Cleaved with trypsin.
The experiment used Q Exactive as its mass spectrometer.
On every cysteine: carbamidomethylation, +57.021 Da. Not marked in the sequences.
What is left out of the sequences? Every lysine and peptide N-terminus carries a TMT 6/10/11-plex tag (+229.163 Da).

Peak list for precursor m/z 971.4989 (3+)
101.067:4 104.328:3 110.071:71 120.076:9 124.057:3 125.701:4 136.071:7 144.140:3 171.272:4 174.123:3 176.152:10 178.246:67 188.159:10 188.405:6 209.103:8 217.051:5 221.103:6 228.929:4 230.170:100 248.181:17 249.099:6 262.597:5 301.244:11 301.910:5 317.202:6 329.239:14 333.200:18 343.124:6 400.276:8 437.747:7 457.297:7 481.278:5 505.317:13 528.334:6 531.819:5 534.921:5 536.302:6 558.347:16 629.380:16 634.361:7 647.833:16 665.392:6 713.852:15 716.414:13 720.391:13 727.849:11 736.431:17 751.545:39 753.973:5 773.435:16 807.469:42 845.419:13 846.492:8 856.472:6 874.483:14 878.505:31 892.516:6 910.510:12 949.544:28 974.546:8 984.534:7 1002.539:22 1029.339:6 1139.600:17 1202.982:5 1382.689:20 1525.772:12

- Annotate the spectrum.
  y2 +EK at 505.317, y3 +E at 634.361, y5 +YL at 910.510, b1 +V at 329.239, b2 +A at 400.276, b3 +G at 457.297, b4 +T at 558.347, b5 +A at 629.380, b6 +S at 716.414, b7 +G at 773.435, b8 +T at 874.483, b9 +Q at 1002.539, b10 +H at 1139.600, b13 +AGD at 1382.689, b8-H2O at 856.472, b9-H2O at 984.534, a1 at 301.244, a8 at 846.492, a9 at 974.546, imm H at 110.071, tag ion at 230.170

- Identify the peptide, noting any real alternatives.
  VAGTASGTQHAGDFICTVYLEEK (confidence 99%)

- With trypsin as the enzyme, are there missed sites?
  No, none.

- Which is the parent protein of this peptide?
  Arf-GAP with Rho-GAP domain, ANK repeat and PH domain-containing protein 1 (ARAP1, Q96P48), residues 1161 to 1183.